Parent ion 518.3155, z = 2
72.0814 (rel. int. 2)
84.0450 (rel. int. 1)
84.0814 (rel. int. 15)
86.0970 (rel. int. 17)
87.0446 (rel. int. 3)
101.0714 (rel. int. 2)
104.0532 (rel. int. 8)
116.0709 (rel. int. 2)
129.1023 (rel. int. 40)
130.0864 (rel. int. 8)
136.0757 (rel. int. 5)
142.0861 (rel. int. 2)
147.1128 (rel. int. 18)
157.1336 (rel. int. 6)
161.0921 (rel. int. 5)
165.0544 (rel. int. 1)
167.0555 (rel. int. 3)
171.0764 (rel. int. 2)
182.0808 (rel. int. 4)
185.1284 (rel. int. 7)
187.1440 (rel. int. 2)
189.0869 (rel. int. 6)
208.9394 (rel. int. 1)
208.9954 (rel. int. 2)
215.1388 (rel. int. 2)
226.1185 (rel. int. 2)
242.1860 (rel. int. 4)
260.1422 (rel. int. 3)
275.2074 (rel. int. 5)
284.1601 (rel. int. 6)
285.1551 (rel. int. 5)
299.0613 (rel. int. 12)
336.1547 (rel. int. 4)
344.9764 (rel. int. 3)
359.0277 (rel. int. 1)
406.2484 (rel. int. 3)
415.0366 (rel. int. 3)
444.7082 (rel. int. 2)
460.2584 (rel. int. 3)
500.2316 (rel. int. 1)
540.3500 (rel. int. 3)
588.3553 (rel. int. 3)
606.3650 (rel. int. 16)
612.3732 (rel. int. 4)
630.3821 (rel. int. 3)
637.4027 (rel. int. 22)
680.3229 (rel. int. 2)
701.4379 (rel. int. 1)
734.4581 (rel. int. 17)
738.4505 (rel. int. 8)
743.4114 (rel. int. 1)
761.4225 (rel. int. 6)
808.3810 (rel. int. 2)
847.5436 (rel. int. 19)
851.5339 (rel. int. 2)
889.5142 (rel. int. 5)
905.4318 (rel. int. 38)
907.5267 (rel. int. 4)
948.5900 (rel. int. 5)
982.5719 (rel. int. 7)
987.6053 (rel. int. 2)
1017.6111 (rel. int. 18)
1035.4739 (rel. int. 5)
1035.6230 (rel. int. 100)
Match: STLKSIMKK (good, 90%) / TSLKSIMKK (speculative, 10%)
The fragments do not clearly separate these candidates.
PTMs: none | Calculated monoisotopic mass: 1034.6158 Da | Precursor mass error: +0.6 ppm | Matched intensity: 61% | Bonds covered: 7 of 8 | Observed mass: 1034.616 Da
Assigned peaks (first sequence):
imm. K-NH3 84.0814
imm. L/I 86.0970
imm. M 104.0532
y(1)-H2O 129.1023
y(1)-NH3 130.0864
y(1) 147.1128
a(2) 161.0921
b(2)-H2O 171.0764
b(2) 189.0869
y(2) 275.2074
b(3)-H2O 284.1601
y(3) 406.2484
internal KSIM 460.2584
y(5)-H2O 588.3553
y(5) 606.3650
b(6)-H2O 612.3732
b(6) 630.3821
y(6) 734.4581
b(7)-H2O 743.4114
b(7) 761.4225
y(7) 847.5436
b(8) 889.5142
y(8) 948.5900
precursor 1035.6230

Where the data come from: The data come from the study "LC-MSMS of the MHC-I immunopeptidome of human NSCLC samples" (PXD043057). The sample analysed here came from Homo sapiens. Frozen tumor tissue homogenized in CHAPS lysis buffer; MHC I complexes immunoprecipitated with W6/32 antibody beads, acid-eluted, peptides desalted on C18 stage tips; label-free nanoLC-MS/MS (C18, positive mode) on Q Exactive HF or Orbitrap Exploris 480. Recorded for this sample: material: lung tumor tissue; clinical group: non-small cell lung carcinoma; extract: MHC class I immunoprecipitation (W6/32), eluted peptides. No protease was used to prepare these peptides.